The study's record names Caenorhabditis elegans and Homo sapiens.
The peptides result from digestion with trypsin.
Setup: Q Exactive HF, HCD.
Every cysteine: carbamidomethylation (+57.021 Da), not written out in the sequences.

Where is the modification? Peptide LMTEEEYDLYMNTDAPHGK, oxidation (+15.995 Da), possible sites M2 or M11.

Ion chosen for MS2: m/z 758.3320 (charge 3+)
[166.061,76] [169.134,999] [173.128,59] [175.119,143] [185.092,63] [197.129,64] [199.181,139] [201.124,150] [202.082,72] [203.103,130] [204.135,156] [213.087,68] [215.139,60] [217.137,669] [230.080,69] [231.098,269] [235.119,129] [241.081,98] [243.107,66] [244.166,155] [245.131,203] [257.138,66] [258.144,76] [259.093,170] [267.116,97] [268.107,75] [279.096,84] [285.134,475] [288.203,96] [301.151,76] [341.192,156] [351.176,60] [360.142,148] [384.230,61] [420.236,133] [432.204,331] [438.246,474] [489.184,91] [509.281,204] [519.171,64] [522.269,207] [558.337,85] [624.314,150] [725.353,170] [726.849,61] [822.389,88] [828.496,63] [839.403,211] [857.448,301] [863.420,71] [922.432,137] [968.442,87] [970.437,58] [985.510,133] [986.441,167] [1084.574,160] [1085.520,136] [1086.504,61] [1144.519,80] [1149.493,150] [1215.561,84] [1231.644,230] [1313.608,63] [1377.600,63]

Localized to M11: LMTEEEYDLYM[Oxidation]NTDAPHGK. Ion evidence (b2 at 245.131, y9 at 986.441 and y10 at 1149.493) fits M11, not M2.

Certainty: 99%
Peaks accounted for:
| m/z | ion |
|---|---|
| 217.137 | a2 |
| 438.246 | y4 |
| 839.403 | y8 |
| 509.281 | y5 |
| 245.131 | b2 |
| 725.353 | y7 |
| 986.441 | y9 |
| 204.135 | y2 |
| 341.192 | y3 |
| 624.314 | y6 |
| 1149.493 | y10 |
| 360.142 | internal TEE |
| 922.432 | y9-CH4SO |
| 420.236 | y4-H2O |
| 489.184 | internal TEEE |
| 822.389 | y8-NH3 |
| 968.442 | y9-H2O |
| 1313.608 | y12-CH4SO |
| 1377.600 | y12 |